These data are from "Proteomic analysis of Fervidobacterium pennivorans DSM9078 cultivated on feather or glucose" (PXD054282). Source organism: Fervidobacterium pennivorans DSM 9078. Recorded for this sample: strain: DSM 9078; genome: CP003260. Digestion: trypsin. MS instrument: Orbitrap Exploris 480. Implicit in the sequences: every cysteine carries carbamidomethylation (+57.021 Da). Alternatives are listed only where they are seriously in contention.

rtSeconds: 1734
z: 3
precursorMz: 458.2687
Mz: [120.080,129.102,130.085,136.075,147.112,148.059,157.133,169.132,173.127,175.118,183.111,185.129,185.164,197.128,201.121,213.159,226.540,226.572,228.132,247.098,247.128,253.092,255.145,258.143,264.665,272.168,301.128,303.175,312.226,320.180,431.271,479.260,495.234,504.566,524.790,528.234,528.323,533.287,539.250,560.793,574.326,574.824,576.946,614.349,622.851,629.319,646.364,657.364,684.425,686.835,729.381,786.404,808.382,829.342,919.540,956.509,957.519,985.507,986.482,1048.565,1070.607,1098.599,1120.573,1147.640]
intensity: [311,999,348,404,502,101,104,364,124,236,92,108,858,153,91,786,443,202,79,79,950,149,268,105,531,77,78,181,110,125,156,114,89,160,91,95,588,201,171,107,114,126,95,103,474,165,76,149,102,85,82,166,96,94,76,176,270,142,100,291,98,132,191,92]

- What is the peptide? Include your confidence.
  KPVEINREFIK (very strong, 99%)

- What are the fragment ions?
  120.08 → imm F
129.10 → y1-H2O
130.09 → y1-NH3
147.11 → y1
524.79 → y8++
574.33 → y9++
574.82 → y9++ iso1
622.85 → y10++
919.54 → y7
1048.57 → y8
1147.64 → y9

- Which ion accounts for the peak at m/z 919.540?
  Peak m/z 919.540 -> y7: the last 7 residues (INREFIK), charge 1+.

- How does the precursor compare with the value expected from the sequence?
  The expected m/z is 458.2698, making the error -2.3 ppm.